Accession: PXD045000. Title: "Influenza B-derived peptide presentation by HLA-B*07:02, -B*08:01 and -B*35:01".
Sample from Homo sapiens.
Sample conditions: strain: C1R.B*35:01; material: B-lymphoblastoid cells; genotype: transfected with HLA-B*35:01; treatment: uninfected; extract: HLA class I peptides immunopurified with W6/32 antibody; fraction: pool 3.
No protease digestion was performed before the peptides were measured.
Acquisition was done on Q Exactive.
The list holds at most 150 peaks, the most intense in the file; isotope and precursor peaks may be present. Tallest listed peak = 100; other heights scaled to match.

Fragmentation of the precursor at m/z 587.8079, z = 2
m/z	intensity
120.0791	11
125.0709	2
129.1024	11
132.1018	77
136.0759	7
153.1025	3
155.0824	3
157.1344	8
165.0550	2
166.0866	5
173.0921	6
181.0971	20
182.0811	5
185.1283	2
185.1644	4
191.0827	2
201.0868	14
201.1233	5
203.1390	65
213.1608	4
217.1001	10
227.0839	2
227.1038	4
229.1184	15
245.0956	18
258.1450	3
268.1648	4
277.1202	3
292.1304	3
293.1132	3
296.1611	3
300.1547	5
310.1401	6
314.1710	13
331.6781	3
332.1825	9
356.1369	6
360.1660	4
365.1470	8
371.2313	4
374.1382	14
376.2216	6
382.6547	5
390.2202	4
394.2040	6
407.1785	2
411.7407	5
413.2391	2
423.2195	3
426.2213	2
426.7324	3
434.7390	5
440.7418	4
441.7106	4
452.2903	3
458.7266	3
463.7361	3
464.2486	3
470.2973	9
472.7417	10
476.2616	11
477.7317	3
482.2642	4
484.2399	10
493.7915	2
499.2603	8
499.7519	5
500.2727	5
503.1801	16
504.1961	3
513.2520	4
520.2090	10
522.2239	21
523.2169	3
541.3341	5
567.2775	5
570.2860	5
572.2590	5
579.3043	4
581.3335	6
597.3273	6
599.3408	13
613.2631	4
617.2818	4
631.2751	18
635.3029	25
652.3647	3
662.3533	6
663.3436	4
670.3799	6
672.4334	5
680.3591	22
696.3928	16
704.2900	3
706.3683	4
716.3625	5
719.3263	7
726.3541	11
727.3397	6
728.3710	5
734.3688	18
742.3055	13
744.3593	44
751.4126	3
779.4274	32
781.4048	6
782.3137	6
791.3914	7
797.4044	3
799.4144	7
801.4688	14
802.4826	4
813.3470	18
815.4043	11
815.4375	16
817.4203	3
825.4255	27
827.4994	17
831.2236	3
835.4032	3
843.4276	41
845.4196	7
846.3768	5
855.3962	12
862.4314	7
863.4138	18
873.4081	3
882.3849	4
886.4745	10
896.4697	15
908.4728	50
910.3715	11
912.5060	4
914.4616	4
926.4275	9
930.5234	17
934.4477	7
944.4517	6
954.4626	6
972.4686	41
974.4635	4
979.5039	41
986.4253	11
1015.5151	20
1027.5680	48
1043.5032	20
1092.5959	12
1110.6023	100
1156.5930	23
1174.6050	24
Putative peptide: M(ox)PEEKLVEAL (confident, 99%)
Modified residues: oxidation on M1
Chemical formula: C51H87N11O18S
Error: +5.2 ppm
Matched intensity: 49%
Bonds covered: 9 of 9
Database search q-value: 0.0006
Fragment annotation:
| m/z | ion |
|---|---|
| 132.1018 | y1+ |
| 181.0971 | b2-CH4SO+ |
| 185.1283 | y2-H2O+ |
| 203.1390 | y2+ |
| 217.1001 | a2+ |
| 227.0839 | b2-H2O+ |
| 245.0956 | b2+ |
| 300.1547 | internal-VEA |
| 310.1401 | b3-CH4SO+ |
| 314.1710 | y3-H2O+ |
| 332.1825 | y3+ |
| 371.2313 | internal-EKL |
| 374.1382 | b3+ |
| 413.2391 | y4-H2O+ |
| 470.2973 | internal-EKLV |
| 477.7317 | b8-H2O++ |
| 484.2399 | internal-PEEK |
| 500.2727 | internal-EEKL |
| 503.1801 | b4+ |
| 513.2520 | b9-H2O++ |
| 567.2775 | b5-CH4SO+ |
| 597.3273 | internal-PEEKL |
| 613.2631 | b5-H2O+ |
| 631.2751 | b5+ |
| 672.4334 | y6+ |
| 680.3591 | b6-CH4SO+ |
| 696.3928 | internal-PEEKLV |
| 716.3625 | a6+ |
| 726.3541 | b6-H2O+ |
| 727.3397 | b6-NH3+ |
| 744.3593 | b6+ |
| 779.4274 | b7-CH4SO+ |
| 801.4688 | y7+ |
| 815.4375 | a7+ |
| 843.4276 | b7+ |
| 908.4728 | b8-CH4SO+ |
| 912.5060 | y8-H2O+ |
| 954.4626 | b8-H2O+ |
| 972.4686 | b8+ |
| 979.5039 | b9-CH4SO+ |
| 1015.5151 | a9+ |
| 1027.5680 | y9+ |
| 1043.5032 | b9+ |
| 1174.6050 | precursor+ |